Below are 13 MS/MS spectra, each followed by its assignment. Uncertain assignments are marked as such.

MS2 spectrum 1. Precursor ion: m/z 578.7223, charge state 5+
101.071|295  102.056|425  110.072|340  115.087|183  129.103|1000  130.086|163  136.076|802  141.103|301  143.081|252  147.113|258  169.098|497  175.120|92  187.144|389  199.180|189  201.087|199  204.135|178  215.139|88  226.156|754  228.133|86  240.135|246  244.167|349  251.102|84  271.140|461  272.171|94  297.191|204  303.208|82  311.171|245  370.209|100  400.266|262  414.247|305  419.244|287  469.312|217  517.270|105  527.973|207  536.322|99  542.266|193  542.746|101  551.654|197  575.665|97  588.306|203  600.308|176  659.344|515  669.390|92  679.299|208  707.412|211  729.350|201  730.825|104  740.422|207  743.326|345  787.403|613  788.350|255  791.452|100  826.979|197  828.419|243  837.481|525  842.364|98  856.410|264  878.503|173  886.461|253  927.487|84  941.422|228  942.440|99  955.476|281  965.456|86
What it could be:
1. KAE(+14.02)APKPAAPKPAAAPAAAAEEPAEAPKPK [25%]
2. KAEAPK(+14.02)PAAPKPAAAPAAAAEEPAEAPKPK [5%]
The site of the modification is ambiguous.
Labelled peaks for the leading candidate:
immonium E: 102.06
y1-H2O: 129.10
y1-NH3: 130.09
y1: 147.11
y2-H2O: 226.16
y2: 244.17
y8(2+): 419.24
y4: 469.31
b17(3+): 527.97
b18(3+): 551.65
y6: 669.39
b15(2+): 707.41
y7: 740.42
b17(2+): 791.45
b18(2+): 826.98
y8: 837.48
b9: 878.50

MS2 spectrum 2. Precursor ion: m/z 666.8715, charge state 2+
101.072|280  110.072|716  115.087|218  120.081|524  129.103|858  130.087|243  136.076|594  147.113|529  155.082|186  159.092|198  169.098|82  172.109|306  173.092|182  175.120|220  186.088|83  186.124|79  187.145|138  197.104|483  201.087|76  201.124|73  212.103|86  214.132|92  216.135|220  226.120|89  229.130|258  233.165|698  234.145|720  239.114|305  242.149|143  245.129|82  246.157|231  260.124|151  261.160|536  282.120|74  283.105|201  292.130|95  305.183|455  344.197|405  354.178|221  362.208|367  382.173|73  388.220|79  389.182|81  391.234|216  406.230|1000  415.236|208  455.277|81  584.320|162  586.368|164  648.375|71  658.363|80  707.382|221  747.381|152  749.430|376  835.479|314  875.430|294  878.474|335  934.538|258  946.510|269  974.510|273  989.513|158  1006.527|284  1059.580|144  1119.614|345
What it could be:
1. GRLQEYQVIGR(+14.02) [85%]
Molecular formula: C58H97N19O17 | Explained intensity: 30% | From protein: 60S ribosomal protein L20 (NCU08389, V5IQT8)
Labelled peaks:
immonium Q: 101.07
immonium Y: 136.08
y1-NH3: 172.11
b2-NH3: 197.10
b2: 214.13
y2-NH3: 229.13
y2: 246.16
b4: 455.28
b5: 584.32
y5: 586.37
precursor-NH3(2+): 658.36
b6: 747.38
y6: 749.43
b7: 875.43
y7: 878.47
a8: 946.51
b8: 974.51
y8-NH3: 989.51
y8: 1006.53
y9: 1119.61

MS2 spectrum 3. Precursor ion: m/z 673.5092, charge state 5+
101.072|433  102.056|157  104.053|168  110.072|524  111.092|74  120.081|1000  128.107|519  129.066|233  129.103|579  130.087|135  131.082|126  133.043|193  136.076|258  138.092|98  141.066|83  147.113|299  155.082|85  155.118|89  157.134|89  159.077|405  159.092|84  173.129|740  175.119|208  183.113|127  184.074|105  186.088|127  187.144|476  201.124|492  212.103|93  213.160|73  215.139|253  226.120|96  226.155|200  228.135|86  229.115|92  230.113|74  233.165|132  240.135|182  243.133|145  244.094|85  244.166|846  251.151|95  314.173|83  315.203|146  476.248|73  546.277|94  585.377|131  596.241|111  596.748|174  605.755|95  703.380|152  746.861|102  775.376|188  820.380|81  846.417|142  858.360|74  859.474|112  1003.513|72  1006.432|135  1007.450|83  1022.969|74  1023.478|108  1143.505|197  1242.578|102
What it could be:
1. VTGAGADNKEDC(+57.02)VEEFFHLVHC(+57.02)ATQC(+57.02)AAPK selected as M+2 [85%]
2. VTGAGADN(+0.98)KEDC(+57.02)VEEFFHLVHC(+57.02)ATQC(+57.02)AAPK selected as M+1 [5%]
Deamidation and a 13C precursor both add about 1 Da.
Molecular formula: C142H217N41O48S3 | Explained intensity: 67% | From protein: Cytochrome b-c1 complex subunit 6, mitochondrial (qcr6, V5IM94)
Labelled peaks for the leading candidate:
immonium Q: 101.07
immonium E: 102.06
immonium H: 110.07
immonium F: 120.08
GA internal: 129.07
y1-H2O: 129.10
y1-NH3: 130.09
TG-CO internal: 131.08
immonium C(cam): 133.04
TG-H2O internal: 141.07
y1: 147.11
TG internal: 159.08
a2: 173.13
b2-H2O: 183.11
GAG internal: 186.09
b2: 201.12
TQ-H2O internal: 212.10
LV internal: 213.16
y2-H2O: 226.16
TQ internal: 230.11
b3-H2O: 240.14
GAD internal: 244.09
y2: 244.17
HL internal: 251.15
y3: 315.20
y5: 546.28
y13(2+): 746.86
y7: 775.38
y8: 846.42
y9: 1006.43
y17(2+): 1022.97
y17(2+) iso1: 1023.48
y10: 1143.51
y11: 1242.58

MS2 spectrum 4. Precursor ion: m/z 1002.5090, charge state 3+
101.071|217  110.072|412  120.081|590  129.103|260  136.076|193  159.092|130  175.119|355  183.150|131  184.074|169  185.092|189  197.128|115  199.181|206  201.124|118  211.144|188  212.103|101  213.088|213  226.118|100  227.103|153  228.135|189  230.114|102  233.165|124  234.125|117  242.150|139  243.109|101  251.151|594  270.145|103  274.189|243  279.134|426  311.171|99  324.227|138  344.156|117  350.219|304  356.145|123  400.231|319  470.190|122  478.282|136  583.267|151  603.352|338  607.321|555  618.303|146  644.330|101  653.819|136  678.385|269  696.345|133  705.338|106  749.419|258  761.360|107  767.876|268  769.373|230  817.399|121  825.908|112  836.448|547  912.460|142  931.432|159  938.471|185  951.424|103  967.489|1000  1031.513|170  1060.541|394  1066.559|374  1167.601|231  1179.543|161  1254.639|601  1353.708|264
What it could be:
1. LHVQEPSFQQTNQLVSTVMSASTTTLR selected as M+2 [98%]
Molecular formula: C128H211N37O44S | Explained intensity: 60% | From protein: Tubulin gamma chain (tbg, P53377)
Labelled peaks:
immonium Q: 101.07
immonium H: 110.07
immonium F: 120.08
y1: 175.12
PS internal: 185.09
TV internal: 201.12
QT-H2O internal: 212.10
EP internal: 227.10
VQ internal: 228.14
QT internal: 230.11
QL internal: 242.15
NQ internal: 243.11
b2: 251.15
QTN internal: 344.16
b3: 350.22
b4: 478.28
b5: 607.32
y6: 678.39
b12-H2O(2+): 696.35
b12(2+): 705.34
y7: 749.42
b13(2+): 769.37
b14-NH3(2+): 817.40
b14(2+): 825.91
y8: 836.45
b8: 938.47
y9: 967.49
y10: 1066.56
y11: 1167.60
y12: 1254.64
y13: 1353.71

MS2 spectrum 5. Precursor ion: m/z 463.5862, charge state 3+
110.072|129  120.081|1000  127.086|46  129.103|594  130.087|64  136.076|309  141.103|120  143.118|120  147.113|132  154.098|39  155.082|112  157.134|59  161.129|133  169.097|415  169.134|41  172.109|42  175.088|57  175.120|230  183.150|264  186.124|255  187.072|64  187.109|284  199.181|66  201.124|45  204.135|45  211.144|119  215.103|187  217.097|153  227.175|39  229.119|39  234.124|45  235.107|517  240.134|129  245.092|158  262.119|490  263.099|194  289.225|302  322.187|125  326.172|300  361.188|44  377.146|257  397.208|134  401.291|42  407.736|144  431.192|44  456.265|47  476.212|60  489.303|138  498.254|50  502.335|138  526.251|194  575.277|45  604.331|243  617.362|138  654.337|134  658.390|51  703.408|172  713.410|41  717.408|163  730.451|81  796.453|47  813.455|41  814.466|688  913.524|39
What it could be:
1. VDFNVPLDAEK(+14.02)K [65%]
2. VDFNVPLDAE(+14.02)KK [25%]
The site of the modification is ambiguous.
From protein: Phosphoglycerate kinase (pgk-1, P38667)
Labelled peaks for the leading candidate:
immonium F: 120.08
y1-H2O: 129.10
y1-NH3: 130.09
y1: 147.11
a2: 187.11
y3-NH3(2+): 201.12
b2: 215.10
y2: 289.23
PLD internal: 326.17
FNV internal: 361.19
DFN internal: 377.15
PLDA internal: 397.21
y7(2+): 407.74
b4: 476.21
y4: 489.30
PLDAE internal: 526.25
b5: 575.28
y5: 604.33
y6: 717.41
y7-H2O: 796.45
y7: 814.47
y8: 913.52

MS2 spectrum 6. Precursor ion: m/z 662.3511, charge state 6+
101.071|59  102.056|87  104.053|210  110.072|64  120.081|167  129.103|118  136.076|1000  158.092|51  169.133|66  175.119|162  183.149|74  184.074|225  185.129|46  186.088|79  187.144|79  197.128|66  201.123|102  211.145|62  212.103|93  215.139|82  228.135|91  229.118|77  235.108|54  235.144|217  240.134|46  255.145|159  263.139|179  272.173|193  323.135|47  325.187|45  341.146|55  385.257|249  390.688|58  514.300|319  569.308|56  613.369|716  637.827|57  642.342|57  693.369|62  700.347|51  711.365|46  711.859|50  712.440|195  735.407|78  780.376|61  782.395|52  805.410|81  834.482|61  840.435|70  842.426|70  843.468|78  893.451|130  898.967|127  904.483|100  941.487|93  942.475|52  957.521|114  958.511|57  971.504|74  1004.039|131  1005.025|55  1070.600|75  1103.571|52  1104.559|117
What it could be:
1. VYIEKDGVPVSPFHDIPLYANAEQTILNMVVEIPR selected as M+2 [70%]
2. VYIEKDGVPVSPFHDIPLYAN(+0.98)AEQTILNMVVEIPR selected as M+1 [10%]
Deamidation and a 13C precursor both add about 1 Da.
From protein: Inorganic pyrophosphatase (ipp-1, Q6MVH7)
Labelled peaks for the leading candidate:
immonium Q: 101.07
immonium E: 102.06
immonium M: 104.05
immonium H: 110.07
immonium F: 120.08
immonium Y: 136.08
y1-NH3: 158.09
VP-CO internal: 169.13
y1: 175.12
IP-CO internal: 183.15
AN internal: 186.09
TI-CO internal: 187.14
VP internal: 197.13
DI-CO internal: 201.12
IP internal: 211.15
TI internal: 215.14
LN internal: 228.14
DI internal: 229.12
YA internal: 235.11
a2: 235.14
y2-NH3: 255.15
b2: 263.14
y2: 272.17
y3: 385.26
y4: 514.30
y5: 613.37
y6: 712.44
b7: 805.41
b15(2+): 842.43
y7: 843.47
b16(2+): 898.97
b8: 904.48
y8: 957.52
b18(2+): 1004.04
y9: 1070.60

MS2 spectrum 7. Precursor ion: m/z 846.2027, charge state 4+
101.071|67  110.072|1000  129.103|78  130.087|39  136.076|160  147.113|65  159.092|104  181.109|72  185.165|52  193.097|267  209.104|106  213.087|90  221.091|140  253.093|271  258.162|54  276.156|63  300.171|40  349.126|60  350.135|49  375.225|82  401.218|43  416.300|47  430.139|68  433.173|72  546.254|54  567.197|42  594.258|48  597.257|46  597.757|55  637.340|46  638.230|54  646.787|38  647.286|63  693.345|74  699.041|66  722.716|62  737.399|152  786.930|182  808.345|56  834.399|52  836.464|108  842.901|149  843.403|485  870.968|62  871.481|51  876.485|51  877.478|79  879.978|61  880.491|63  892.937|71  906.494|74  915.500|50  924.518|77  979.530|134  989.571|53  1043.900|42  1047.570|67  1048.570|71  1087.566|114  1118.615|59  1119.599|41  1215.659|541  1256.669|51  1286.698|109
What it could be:
1. HDNGAVVPLRVDTVVVSAQHAPEITTEELRK selected as M+1 [98%]
Molecular formula: C146H242N44O48 | Explained intensity: 55% | From protein: S-adenosylmethionine synthase (eth-1, P48466)
Labelled peaks:
immonium Q: 101.07
immonium H: 110.07
y1-H2O: 129.10
y1-NH3: 130.09
y1: 147.11
HA-CO internal: 181.11
HA internal: 209.10
b2: 253.09
b3-H2O: 349.13
y3: 416.30
b6: 594.26
b12(2+): 637.34
b7: 693.35
b20(3+): 699.04
b21(3+): 722.72
b14(2+): 737.40
b15(2+): 786.93
b16(2+): 836.46
b17-H2O(2+): 870.97
b17-NH3(2+): 871.48
y7: 876.49
b17(2+): 879.98
b18-H2O(2+): 906.49
b18(2+): 915.50
b19(2+): 979.53
y8: 989.57
y9: 1118.62
y10: 1215.66
y11: 1286.70

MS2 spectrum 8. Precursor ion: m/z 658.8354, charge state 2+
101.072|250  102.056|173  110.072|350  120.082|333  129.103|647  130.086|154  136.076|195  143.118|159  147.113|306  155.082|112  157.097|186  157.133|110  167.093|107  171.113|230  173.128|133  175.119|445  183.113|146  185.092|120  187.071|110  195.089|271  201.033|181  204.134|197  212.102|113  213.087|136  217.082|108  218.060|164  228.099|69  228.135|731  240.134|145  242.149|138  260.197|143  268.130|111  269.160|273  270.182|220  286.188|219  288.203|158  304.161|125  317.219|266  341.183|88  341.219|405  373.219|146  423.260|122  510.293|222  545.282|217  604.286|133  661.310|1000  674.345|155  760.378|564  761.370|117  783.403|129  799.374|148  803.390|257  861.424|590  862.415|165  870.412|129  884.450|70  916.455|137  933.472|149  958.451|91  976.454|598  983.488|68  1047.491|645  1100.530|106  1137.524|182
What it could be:
1. VGIADTVGC(+57.02)ASPR(+14.02) [80%]
Labelled peaks:
a2: 129.10
b2: 157.10
GIA internal: 242.15
y2-NH3: 269.16
b3: 270.18
y2: 286.19
b4: 341.22
y3: 373.22
y5: 604.29
y6: 661.31
y7: 760.38
y8: 861.42
y9-H2O: 958.45
y9: 976.45
y10: 1047.49

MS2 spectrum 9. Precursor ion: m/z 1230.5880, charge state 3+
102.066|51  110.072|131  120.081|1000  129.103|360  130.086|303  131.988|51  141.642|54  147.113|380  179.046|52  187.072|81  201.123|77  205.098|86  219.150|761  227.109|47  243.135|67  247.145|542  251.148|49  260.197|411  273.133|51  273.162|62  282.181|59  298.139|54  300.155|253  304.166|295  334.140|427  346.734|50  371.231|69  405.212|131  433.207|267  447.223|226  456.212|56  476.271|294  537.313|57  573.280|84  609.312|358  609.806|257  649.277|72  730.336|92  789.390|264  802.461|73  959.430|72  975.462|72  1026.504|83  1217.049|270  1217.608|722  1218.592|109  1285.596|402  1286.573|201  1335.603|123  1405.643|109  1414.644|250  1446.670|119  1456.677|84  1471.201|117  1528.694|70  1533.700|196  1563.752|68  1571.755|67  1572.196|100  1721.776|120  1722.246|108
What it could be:
1. VFGELSDLSAVHGGSPWGSGTLSGGDGSRQPSESELK selected as M+2 [90%]
Molecular formula: C157H243N45O58 | Explained intensity: 76% | From protein: Non-anchored cell wall protein 4 (ncw-4, Q7SHF6)
Labelled peaks:
immonium H: 110.07
immonium F: 120.08
y1-H2O: 129.10
y1-NH3: 130.09
y1: 147.11
GE internal: 187.07
LS internal: 201.12
FG internal: 205.10
a2: 219.15
EL internal: 243.14
b2: 247.15
y2: 260.20
GEL internal: 300.16
b3: 304.17
FGE internal: 334.14
y3-H2O: 371.23
a4: 405.21
b4: 433.21
FGEL internal: 447.22
y4: 476.27
y11(2+): 609.31
b7-H2O: 730.34
y7: 789.39
y25(2+): 1217.05
y11: 1217.61
y26(2+): 1285.60
y29-NH3(2+): 1405.64
y14: 1446.67
y15: 1533.70
y32(2+): 1571.76

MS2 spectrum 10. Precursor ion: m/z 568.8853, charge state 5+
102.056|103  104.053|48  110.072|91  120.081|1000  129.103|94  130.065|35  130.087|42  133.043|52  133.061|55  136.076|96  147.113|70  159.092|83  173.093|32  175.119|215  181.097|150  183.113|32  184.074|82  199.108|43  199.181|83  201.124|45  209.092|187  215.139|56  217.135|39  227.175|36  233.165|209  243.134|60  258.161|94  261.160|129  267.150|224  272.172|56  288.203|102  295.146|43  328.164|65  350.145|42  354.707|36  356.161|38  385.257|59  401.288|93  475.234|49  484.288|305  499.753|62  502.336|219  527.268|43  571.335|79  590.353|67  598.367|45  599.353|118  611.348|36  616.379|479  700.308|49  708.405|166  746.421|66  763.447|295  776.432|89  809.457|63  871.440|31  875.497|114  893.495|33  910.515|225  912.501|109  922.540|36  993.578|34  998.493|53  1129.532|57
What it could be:
1. KHFVLEEDMLEVDC(+57.02)TALTPHDVLK selected as M+1 [90%]
Molecular formula: C125H199N31O40S2 | Explained intensity: 30% | From protein: glycine--tRNA ligase (NCU00405, Q7RYQ5)
Labelled peaks:
immonium E: 102.06
immonium M: 104.05
immonium H: 110.07
immonium F: 120.08
y1-H2O: 129.10
y1-NH3: 130.09
immonium C(cam): 133.04
y1: 147.11
PHD internal: 350.15
y6(2+): 354.71
b8(2+): 499.75
y5: 611.35
y6: 708.41
y7: 809.46
y8: 922.54
y9: 993.58
b8: 998.49
b9: 1129.53

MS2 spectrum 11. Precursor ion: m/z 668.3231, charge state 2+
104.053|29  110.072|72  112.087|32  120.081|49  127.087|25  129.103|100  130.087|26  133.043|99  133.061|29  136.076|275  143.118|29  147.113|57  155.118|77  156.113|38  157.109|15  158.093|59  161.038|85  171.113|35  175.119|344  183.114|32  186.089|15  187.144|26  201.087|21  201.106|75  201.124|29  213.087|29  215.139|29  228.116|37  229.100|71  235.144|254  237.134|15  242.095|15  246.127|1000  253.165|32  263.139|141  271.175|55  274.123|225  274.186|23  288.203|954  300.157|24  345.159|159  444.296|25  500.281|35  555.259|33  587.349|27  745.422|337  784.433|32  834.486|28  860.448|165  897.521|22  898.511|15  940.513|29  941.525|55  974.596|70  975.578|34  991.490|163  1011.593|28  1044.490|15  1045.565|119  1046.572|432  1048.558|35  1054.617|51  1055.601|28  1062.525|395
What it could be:
1. C(+57.02)IAMDGTE(+14.02)GLVR [90%]
Molecular formula: C54H94N16O19S2 | Explained intensity: 46% | From protein: ATP synthase subunit beta, mitochondrial (atp-2, P23704)
Labelled peaks:
immonium M: 104.05
immonium R-NH3: 112.09
a1: 133.04
GL-CO internal: 143.12
y1-H2O: 157.11
y1-NH3: 158.09
GL internal: 171.11
y1: 175.12
E(+14.02)G internal: 201.09
a2: 246.13
b2: 274.12
y2: 274.19
b3: 345.16
y4: 444.30
y5: 587.35
y7: 745.42
y8: 860.45
y9: 991.49
y10: 1062.53

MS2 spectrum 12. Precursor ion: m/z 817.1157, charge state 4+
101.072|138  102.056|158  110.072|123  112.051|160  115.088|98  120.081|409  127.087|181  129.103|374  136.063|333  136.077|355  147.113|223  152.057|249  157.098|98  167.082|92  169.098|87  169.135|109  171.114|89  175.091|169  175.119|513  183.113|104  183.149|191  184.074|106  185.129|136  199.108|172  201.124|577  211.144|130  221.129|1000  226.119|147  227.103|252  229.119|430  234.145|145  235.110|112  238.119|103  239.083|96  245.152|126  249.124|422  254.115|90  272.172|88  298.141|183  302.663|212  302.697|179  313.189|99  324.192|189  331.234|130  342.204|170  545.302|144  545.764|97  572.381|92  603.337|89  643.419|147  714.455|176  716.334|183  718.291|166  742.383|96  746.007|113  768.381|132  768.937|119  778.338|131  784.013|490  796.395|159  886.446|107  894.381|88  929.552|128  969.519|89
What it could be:
1. TFY(+79.97)SSSAFSPSSETPEATSSGM(+15.99)GSAAALQALK selected as M+1 [20%]
2. TFYSSSAFS(+79.97)PSSETPEATSSGM(+15.99)GSAAALQALK selected as M+1 [15%]
3. TFYS(+79.97)SSAFSPSSETPEATSSGM(+15.99)GSAAALQALK selected as M+1 [5%]
4. TFYSS(+79.97)SAFSPSSETPEATSSGM(+15.99)GSAAALQALK selected as M+1 [5%]
The site of the modification is ambiguous.
Labelled peaks for the leading candidate:
immonium Q: 101.07
immonium E: 102.06
immonium F: 120.08
y1-H2O: 129.10
immonium Y: 136.08
y1: 147.11
a2: 221.13
b2: 249.12
PEA internal: 298.14
ALQ internal: 313.19
y3: 331.23
y5: 572.38
y6: 643.42
y7: 714.46
y17-NH3(2+): 796.40
y10: 929.55

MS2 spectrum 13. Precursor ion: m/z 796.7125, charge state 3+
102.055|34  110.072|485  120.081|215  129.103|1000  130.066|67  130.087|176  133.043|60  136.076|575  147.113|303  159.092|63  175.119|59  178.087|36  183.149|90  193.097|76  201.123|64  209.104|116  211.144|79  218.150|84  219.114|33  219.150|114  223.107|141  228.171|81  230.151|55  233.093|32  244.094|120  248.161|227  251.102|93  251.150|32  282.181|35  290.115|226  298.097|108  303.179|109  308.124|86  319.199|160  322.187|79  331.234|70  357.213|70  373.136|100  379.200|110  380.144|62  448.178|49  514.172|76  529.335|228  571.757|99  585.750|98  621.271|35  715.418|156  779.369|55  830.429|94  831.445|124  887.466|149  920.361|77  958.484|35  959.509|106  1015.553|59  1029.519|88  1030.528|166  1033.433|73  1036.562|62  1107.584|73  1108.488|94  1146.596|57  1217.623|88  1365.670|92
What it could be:
1. YSGVC(+57.02)HTDLHAMKGDWPLATK selected as M+1 [99%]
Molecular formula: C105H159N29O31S2 | Explained intensity: 68% | From protein: Alcohol dehydrogenase 1 (adh-1, Q9P6C8)
Labelled peaks:
immonium H: 110.07
y1-H2O: 129.10
y1-NH3: 130.09
immonium C(cam): 133.04
immonium Y: 136.08
y1: 147.11
immonium W: 159.09
PL-CO internal: 183.15
HA internal: 209.10
PL internal: 211.14
a2: 223.11
y2-H2O: 230.15
b2-H2O: 233.09
y2: 248.16
b2: 251.10
LH internal: 251.15
PLA internal: 282.18
b3-H2O: 290.12
C(+57.02)H internal: 298.10
b3: 308.12
y3: 319.20
LHA internal: 322.19
C(+57.02)HTD internal: 514.17
y5: 529.34
b10(2+): 585.75
b11(2+): 621.27
y6: 715.42
y7: 830.43
y8: 887.47
b8: 920.36
y9: 1015.55
b9: 1033.43
y10: 1146.60
y11: 1217.62

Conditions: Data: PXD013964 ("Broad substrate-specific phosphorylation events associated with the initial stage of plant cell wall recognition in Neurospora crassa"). Taxon: Neurospora crassa. Proteins were cut into peptides with trypsin. Instrument of acquisition: Q Exactive.